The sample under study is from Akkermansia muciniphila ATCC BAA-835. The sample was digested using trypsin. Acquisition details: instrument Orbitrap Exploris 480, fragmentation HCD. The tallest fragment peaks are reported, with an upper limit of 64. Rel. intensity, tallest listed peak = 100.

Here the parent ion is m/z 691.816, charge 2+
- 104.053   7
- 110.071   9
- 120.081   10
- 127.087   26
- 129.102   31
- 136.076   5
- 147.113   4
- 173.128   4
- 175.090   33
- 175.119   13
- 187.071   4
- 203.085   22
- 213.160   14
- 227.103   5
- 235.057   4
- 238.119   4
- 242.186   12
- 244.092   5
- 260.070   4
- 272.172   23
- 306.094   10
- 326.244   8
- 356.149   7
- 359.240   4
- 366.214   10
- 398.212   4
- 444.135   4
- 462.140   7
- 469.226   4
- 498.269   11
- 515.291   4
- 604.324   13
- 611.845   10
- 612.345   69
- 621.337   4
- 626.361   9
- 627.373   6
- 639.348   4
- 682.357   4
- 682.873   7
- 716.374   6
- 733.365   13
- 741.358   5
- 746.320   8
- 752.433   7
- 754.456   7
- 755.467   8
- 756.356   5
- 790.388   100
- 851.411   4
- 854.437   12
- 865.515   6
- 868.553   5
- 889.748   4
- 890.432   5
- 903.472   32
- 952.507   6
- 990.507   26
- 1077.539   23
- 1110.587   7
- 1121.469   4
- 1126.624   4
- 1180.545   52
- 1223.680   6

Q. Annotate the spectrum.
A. 104.053 (imm. M) | 175.090 (a2) | 175.119 (y1) | 187.071 (internal GE) | 203.085 (b2) | 235.057 (internal MC) | 244.092 (internal EN) | 306.094 (b3) | 359.240 (y3) | 604.324 (y5) | 733.365 (y6) | 790.388 (y7) | 903.472 (y8) | 990.507 (y9) | 1077.539 (y10) | 1180.545 (y11)

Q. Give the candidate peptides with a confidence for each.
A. AMCSSIGENMALR
Reliability: 99%
Other candidates: n/a

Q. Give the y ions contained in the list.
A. y1, y3, y5, y6, y7, y8, y9, y10 and y11.

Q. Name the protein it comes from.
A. Elongation factor Ts (tsf, B2UPX5), residues 129 to 141.

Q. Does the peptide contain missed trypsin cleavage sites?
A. Missed sites: 0.

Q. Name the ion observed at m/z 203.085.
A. What appears at m/z 203.085 is b2, namely the first 2 residues (AM), charge 1+.